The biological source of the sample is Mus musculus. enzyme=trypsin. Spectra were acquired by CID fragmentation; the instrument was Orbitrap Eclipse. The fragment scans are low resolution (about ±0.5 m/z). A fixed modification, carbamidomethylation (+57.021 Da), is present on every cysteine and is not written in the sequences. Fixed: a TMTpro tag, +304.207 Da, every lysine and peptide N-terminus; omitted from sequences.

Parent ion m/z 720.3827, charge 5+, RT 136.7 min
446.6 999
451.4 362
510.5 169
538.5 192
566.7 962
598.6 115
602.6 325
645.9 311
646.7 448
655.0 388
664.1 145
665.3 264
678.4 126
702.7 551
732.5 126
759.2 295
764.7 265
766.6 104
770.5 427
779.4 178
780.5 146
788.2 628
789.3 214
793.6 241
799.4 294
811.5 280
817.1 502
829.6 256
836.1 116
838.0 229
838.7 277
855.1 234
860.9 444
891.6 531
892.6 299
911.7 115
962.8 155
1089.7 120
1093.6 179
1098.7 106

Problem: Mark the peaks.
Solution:
y1 451.4
y5 891.6
y5 2+ 446.6
y6 2+ 510.5
y8 2+ 602.6
y9 2+ 645.9
y10 2+ 702.7
y14 2+ 962.8
b7 1093.6
b13 2+ 838.0
b14 2+ 911.7

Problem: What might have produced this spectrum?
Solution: ETPFLSNPGTNLVFEDEISALQPEVDK
Assignment confidence: 0.99

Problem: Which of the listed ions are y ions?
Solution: y1, y5, y6, y8, y9, y10 and y14.

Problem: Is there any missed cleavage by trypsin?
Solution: It has none.

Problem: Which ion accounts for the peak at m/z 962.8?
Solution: The ion y14 2+ gives the peak at m/z 962.8; it corresponds to the last 14 residues (FEDEISALQPEVDK), charge 2+.

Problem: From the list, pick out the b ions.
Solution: b7, b13 and b14.